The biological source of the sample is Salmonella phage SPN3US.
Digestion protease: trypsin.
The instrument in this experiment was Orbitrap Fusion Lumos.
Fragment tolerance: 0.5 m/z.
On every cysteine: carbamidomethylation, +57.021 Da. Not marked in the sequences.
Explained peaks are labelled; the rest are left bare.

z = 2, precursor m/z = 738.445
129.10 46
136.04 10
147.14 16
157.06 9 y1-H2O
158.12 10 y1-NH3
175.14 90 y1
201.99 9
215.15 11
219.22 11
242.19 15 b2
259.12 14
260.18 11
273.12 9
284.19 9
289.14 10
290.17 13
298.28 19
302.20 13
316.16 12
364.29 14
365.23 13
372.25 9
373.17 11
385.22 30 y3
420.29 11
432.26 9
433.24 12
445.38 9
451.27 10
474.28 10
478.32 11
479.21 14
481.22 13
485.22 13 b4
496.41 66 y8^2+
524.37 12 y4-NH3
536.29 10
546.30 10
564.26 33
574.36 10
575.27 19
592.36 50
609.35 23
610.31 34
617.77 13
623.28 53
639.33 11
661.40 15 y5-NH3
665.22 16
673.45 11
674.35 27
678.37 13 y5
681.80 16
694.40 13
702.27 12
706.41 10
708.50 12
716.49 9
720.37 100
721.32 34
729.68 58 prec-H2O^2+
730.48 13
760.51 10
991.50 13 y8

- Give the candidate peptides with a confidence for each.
  IKQDTIVHRPLR
Confidence in the match: confident, 99%

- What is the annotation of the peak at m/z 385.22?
  m/z 385.22 is assigned as y3, that is, the last 3 residues (PLR), charge 1+.

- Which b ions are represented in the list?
  b2 and b4.